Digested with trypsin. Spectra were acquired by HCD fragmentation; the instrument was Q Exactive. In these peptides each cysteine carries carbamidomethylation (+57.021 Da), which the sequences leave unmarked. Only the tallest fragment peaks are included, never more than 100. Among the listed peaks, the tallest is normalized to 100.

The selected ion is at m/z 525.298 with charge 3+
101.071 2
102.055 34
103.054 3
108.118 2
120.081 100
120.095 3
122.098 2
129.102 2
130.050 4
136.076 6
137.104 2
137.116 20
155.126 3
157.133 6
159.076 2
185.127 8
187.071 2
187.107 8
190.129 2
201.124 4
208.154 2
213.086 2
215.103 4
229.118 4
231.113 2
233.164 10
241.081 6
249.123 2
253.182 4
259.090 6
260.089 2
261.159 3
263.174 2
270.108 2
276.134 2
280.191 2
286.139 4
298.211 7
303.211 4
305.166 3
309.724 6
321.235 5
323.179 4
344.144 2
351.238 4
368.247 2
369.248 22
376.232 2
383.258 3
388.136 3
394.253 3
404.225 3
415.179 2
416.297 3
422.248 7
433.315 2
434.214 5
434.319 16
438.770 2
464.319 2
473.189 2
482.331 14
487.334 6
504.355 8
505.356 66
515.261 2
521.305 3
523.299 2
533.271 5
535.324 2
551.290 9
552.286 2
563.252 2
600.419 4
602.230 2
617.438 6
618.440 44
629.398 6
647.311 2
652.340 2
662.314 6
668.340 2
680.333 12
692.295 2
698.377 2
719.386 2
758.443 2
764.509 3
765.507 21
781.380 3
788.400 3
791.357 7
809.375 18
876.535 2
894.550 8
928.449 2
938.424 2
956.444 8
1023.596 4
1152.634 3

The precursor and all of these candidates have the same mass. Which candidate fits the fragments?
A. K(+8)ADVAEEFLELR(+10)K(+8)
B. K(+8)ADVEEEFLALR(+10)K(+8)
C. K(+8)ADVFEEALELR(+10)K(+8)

It is B, K(+8)ADVEEEFLALR(+10)K(+8).

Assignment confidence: 0.99
Assignments:
  102.055 E immonium
  120.081 F immonium
  137.116 y1-H2O
  155.126 y1
  157.133 internal LA-CO
  159.076 internal AD-CO
  185.127 internal LA
  187.071 internal AD
  187.107 internal DV-CO
  201.124 internal VE-CO
  208.154 b2
  215.103 internal DV
  229.118 internal VE
  233.164 internal FL-CO
  241.081 internal EE-H2O
  253.182 y4^2
  259.090 internal EE
  261.159 internal FL
  286.139 internal ADV
  298.211 internal LAL
  305.166 b3-H2O
  309.724 y5^2
  321.235 y2
  323.179 b3
  344.144 internal DVE
  351.238 internal ALR(+10)
  383.258 y6^2
  388.136 internal EEE
  394.253 a4
  415.179 internal ADVE
  422.248 b4
  434.319 y3
  438.770 y7-H2O^2
  464.319 internal LALR(+10)
  473.189 internal DVEE
  505.356 y4
  551.290 b5
  618.440 y5
  652.340 a6
  680.333 b6
  719.386 y12^2
  765.507 y6
  781.380 a7
  791.357 b7-H2O
  809.375 b7
  876.535 y7-H2O
  894.550 y7
  928.449 a8
  938.424 b8-H2O
  956.444 b8
  1023.596 y8
  1152.634 y9